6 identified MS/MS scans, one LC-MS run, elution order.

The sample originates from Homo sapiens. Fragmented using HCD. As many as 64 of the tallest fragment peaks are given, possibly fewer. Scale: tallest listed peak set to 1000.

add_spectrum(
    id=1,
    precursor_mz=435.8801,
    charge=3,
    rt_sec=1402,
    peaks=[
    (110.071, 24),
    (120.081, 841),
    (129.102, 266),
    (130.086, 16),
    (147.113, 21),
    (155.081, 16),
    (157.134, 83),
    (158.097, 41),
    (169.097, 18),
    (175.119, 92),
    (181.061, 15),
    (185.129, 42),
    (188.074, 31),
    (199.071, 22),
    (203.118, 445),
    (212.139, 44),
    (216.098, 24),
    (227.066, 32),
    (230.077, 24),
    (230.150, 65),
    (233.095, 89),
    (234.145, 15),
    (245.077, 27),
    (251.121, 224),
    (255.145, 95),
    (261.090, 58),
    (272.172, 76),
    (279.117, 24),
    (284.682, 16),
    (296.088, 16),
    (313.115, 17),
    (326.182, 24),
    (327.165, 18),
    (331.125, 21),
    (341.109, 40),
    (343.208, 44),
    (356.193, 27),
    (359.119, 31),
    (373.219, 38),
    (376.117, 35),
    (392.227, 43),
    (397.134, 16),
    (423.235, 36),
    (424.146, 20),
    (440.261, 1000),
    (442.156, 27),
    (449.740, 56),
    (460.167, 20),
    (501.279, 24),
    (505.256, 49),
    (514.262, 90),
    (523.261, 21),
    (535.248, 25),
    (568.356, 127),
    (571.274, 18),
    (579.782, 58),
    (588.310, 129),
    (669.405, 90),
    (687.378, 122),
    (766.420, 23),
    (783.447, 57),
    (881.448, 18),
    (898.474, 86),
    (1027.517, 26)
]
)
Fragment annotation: [(120.081, "Imm-F"), (169.097, "internal-PA"), (175.119, "y1"), (212.139, "internal-TK-18"), (216.098, "internal-NT"), (227.066, "internal-ED-18"), (230.077, "internal-DN"), (230.150, "internal-TK"), (233.095, "internal-ME-28"), (245.077, "internal-ED"), (251.121, "a2"), (255.145, "y2-17"), (261.090, "internal-ME"), (272.172, "y2"), (279.117, "b2"), (284.682, "y5^2"), (313.115, "internal-DNT-18"), (326.182, "y3-17"), (331.125, "internal-DNT"), (341.109, "internal-EDN-18"), (343.208, "y3"), (359.119, "internal-EDN"), (376.117, "internal-MED"), (392.227, "y7^2"), (423.235, "y4-17"), (440.261, "y4"), (449.740, "y8^2"), (460.167, "internal-EDNT"), (505.256, "y9-18^2"), (514.262, "y9^2"), (568.356, "y5"), (571.274, "y10-17^2"), (579.782, "y10^2"), (669.405, "y6"), (766.420, "y7-17"), (783.447, "y7"), (881.448, "y8-17"), (898.474, "y8"), (1027.517, "y9")]
Best candidate: FMEDNTKPAPR (confidence 0.99)
Formula: C56H88N16O18S | Backbone bonds with an ion: 10 of 10 | From protein: Olfactomedin-like protein 1 (OLFML1, Q6UWY5) | Protein positions: 195-205 | Taxon: Homo sapiens | Residues the ladder does not order: none

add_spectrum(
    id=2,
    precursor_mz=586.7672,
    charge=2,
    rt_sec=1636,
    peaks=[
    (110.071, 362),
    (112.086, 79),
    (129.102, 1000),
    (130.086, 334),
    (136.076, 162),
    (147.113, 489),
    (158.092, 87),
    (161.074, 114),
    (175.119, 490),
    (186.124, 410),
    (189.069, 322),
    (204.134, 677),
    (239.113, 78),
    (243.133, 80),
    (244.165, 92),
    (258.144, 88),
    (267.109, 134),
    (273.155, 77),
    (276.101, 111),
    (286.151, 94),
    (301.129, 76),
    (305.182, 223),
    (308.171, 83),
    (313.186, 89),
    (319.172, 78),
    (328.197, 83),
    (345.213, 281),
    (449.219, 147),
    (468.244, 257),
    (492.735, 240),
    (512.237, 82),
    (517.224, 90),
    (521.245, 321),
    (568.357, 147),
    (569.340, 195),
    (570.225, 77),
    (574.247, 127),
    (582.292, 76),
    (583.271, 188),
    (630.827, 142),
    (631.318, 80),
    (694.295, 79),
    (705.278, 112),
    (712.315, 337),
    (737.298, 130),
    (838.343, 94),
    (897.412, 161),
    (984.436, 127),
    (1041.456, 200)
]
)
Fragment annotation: [(129.102, "y1-18"), (130.086, "y1-17"), (136.076, "Imm-Y"), (147.113, "y1"), (161.074, "a2"), (186.124, "y2-18"), (189.069, "b2"), (204.134, "y2"), (258.144, "internal-KE"), (273.155, "internal-SGK"), (276.101, "b3"), (305.182, "y3"), (449.219, "y8^2"), (468.244, "y4"), (492.735, "y9^2"), (512.237, "y10-18^2"), (521.245, "y10^2"), (583.271, "y5"), (712.315, "y6")]
Best candidate: MGSGKEDYTGK (confidence 0.99)
Formula: C48H77N13O19S | Backbone bonds with an ion: 9 of 10 | From protein: Spermine synthase (SMS, P52788) | Protein positions: 182-192 | Taxon: Homo sapiens | Residues the ladder does not order: G4-K5

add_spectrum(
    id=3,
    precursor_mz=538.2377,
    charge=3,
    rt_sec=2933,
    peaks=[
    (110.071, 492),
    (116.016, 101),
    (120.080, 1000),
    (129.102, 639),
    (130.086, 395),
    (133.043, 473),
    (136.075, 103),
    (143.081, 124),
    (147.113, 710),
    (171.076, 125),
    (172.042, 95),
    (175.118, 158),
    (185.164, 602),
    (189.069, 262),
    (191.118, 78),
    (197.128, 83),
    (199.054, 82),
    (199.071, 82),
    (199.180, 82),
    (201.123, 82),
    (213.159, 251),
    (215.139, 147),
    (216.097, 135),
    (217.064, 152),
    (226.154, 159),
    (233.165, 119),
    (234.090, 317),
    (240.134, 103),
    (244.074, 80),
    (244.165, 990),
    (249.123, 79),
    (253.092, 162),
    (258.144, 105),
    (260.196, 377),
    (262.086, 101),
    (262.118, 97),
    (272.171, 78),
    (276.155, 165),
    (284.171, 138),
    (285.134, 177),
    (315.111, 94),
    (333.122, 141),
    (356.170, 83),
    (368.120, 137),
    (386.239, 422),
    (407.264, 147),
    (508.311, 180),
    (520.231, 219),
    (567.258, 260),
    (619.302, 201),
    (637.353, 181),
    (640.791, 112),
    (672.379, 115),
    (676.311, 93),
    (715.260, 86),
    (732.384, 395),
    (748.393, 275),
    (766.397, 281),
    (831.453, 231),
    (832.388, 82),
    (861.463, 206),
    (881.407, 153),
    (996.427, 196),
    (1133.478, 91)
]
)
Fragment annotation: [(110.071, "Imm-H"), (120.080, "Imm-F"), (129.102, "y1-18"), (130.086, "y1-17"), (133.043, "a1"), (147.113, "y1"), (234.090, "a2"), (244.074, "b2-18"), (249.123, "internal-TF"), (253.092, "internal-HD"), (260.196, "y2"), (262.086, "b2"), (285.134, "internal-FH"), (315.111, "b3-18"), (333.122, "b3"), (356.170, "internal-AFH"), (368.120, "internal-HDN[+0.9840]"), (407.264, "y3"), (508.311, "y4"), (567.258, "y9^2"), (637.353, "y5"), (640.791, "y10^2"), (676.311, "y11^2"), (748.393, "y6-18"), (766.397, "y6")]
Best candidate: C[+57.0215]TAFHDN[+0.9840]EETFLK (confidence 0.99)
Formula: C70H101N17O25S | Backbone bonds with an ion: 9 of 12 | From protein: Albumin (ALB, P02768) | Protein positions: 148-160 | Taxon: Homo sapiens | Residues the ladder does not order: C1-T2, H5-N7

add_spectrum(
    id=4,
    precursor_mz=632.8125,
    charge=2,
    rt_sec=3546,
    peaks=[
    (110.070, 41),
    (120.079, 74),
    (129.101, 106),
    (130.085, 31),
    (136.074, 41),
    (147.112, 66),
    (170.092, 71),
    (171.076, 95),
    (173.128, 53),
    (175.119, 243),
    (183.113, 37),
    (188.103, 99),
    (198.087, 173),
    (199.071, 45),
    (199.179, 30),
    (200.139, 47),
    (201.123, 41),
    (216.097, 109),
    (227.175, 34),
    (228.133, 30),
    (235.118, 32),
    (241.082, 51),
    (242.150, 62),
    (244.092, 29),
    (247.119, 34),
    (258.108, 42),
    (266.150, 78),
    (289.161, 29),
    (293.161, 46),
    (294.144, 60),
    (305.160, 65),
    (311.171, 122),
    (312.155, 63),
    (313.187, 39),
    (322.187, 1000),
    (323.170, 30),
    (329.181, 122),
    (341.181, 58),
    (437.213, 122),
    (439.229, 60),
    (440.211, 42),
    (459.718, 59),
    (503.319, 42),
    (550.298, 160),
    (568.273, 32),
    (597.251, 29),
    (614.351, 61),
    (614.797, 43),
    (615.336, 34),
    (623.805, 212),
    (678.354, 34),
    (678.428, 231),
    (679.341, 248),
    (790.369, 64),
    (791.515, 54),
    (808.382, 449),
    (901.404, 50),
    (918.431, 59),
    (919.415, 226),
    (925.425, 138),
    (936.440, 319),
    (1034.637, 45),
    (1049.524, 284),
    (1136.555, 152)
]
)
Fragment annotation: [(120.079, "Imm-F"), (173.128, "internal-SL-28"), (175.119, "y1"), (183.113, "internal-SL-18"), (188.103, "a2"), (198.087, "b2-18"), (199.071, "b2-17"), (201.123, "internal-SL"), (216.097, "b2"), (242.150, "internal-LQ"), (258.108, "internal-QE"), (305.160, "y2-17"), (311.171, "b3-18"), (312.155, "b3-17"), (322.187, "y2"), (329.181, "b3"), (437.213, "y3"), (439.229, "b4-18"), (440.211, "b4-17"), (459.718, "y7-18^2"), (550.298, "y4"), (568.273, "b5-18"), (623.805, "precursor-18^2"), (679.341, "y5"), (790.369, "y6-18"), (808.382, "y6"), (918.431, "y7-18"), (919.415, "y7-17"), (925.425, "b8-18"), (936.440, "y7"), (1049.524, "y8"), (1136.555, "y9")]
Best candidate: QSLQEELDFR (confidence 0.99)
Formula: C54H85N15O20 | Backbone bonds with an ion: 9 of 9 | From protein: Lamin-B2 (LMNB2, Q03252) | Protein positions: 213-222 | Taxon: Homo sapiens | Residues the ladder does not order: none

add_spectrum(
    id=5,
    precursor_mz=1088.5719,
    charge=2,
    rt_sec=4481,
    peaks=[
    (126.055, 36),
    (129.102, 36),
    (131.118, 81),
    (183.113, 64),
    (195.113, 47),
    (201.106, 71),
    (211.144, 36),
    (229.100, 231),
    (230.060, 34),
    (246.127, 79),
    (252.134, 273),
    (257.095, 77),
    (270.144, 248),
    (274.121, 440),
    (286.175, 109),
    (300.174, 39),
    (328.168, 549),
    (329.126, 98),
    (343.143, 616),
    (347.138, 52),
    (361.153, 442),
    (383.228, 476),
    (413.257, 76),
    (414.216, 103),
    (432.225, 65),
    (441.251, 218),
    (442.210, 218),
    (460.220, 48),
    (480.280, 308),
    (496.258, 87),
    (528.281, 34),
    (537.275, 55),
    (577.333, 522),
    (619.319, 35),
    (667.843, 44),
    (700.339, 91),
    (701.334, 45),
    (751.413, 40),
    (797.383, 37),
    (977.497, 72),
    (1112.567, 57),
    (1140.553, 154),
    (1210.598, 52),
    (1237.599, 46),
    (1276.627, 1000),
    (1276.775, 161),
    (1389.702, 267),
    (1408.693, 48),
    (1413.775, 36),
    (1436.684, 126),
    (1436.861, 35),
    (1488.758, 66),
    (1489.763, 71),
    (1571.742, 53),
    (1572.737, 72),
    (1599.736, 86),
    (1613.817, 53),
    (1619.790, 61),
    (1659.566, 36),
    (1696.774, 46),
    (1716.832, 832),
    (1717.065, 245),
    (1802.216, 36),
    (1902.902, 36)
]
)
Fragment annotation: [(246.127, "a2"), (274.121, "b2"), (286.175, "y3"), (328.168, "internal-VPM"), (329.126, "internal-C[+57.0215]SV-18"), (343.143, "b3-18"), (347.138, "internal-C[+57.0215]SV"), (361.153, "b3"), (383.228, "y4"), (432.225, "a4"), (441.251, "internal-PMVI"), (442.210, "b4-18"), (460.220, "b4"), (480.280, "y5"), (537.275, "internal-PGRPE"), (577.333, "y6"), (700.339, "internal-PGRPEY")]
Best candidate: LC[+57.0215]SVPMVIPGRPEYPPPPLG (confidence 0.90)
Formula: C100H158N24O26S2 | Backbone bonds with an ion: 7 of 19 | From protein: Fibrillin-1 (FBN1, P35555) | Protein positions: 388-407 | Taxon: Homo sapiens | Residues the ladder does not order: L1-C2, P5-Y14, P18-G20

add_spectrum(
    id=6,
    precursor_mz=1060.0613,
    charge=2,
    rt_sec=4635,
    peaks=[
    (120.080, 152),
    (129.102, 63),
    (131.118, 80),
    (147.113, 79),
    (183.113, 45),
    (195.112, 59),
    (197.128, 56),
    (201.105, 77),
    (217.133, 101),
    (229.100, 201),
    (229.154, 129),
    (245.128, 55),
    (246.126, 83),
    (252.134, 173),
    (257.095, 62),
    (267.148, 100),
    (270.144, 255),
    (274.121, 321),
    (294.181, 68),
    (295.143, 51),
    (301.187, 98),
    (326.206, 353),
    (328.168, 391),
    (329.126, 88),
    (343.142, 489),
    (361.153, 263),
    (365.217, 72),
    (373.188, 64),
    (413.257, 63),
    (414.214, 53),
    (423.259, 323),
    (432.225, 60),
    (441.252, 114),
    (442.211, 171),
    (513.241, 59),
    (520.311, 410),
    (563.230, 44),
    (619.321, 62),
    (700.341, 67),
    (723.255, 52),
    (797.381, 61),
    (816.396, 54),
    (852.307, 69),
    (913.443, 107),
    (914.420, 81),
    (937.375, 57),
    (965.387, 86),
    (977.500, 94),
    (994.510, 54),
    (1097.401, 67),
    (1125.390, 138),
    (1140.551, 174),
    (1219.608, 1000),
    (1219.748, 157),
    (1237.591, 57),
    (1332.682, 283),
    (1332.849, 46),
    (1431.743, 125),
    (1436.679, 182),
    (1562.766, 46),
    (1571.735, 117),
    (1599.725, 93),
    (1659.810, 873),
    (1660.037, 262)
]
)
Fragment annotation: [(229.154, "y2"), (246.126, "a2"), (274.121, "b2"), (326.206, "y3"), (328.168, "internal-VPM"), (343.142, "b3-18"), (361.153, "b3"), (423.259, "y4"), (441.252, "internal-PMVI"), (442.211, "b4-18"), (520.311, "y5"), (700.341, "internal-PGRPEY"), (994.510, "b18^2")]
Best candidate: LC[+57.0215]SVPMVIPGRPEYPPPPL (confidence 0.90)
Formula: C98H155N23O25S2 | Backbone bonds with an ion: 7 of 18 | From protein: Fibrillin-1 (FBN1, P35555) | Protein positions: 388-406 | Taxon: Homo sapiens | Residues the ladder does not order: L1-C2, V4-Y14